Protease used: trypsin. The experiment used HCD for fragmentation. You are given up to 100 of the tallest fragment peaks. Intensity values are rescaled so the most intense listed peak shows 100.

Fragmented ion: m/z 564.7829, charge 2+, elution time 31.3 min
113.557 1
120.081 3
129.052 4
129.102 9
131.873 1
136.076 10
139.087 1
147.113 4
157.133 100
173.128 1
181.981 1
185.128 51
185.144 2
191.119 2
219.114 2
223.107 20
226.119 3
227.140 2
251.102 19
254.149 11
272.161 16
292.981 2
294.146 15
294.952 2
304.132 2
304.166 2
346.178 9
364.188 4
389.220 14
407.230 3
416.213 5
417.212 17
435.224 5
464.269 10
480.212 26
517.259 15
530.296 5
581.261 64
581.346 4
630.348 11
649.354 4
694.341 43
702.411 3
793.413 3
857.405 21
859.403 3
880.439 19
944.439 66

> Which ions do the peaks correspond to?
{"147.113": "y_1 +K", "294.146": "y_2 +M[Oxidation]", "480.212": "y_4 +GE", "581.261": "y_5 +T", "694.341": "y_6 +I", "857.405": "y_7 +Y", "944.439": "y_8 +S", "185.128": "b_2 +AL", "272.161": "b_3 +S", "435.224": "b_4 +Y", "649.354": "b_6 +IT", "129.102": "y_1-H2O", "416.213": "y_4-CH4SO", "517.259": "y_5-CH4SO", "630.348": "y_6-CH4SO", "793.413": "y_7-CH4SO", "880.439": "y_8-CH4SO", "254.149": "b_3-H2O", "417.212": "b_4-H2O", "530.296": "b_5-H2O", "157.133": "a_2", "407.230": "a_4", "223.107": "internal SY-CO", "251.102": "internal SY", "346.178": "internal LSY-H2O", "364.188": "internal LSY", "136.076": "imm(Y)"}

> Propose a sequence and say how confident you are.
ALSYITGEM[Oxidation]K [almost certain, 99%]

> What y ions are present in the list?
y1, y2, y4, y5, y6, y7 and y8.

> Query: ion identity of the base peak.
Ion: a_2. m/z: 157.133. Corresponds to the first 2 residues (AL), charge 1+, minus CO.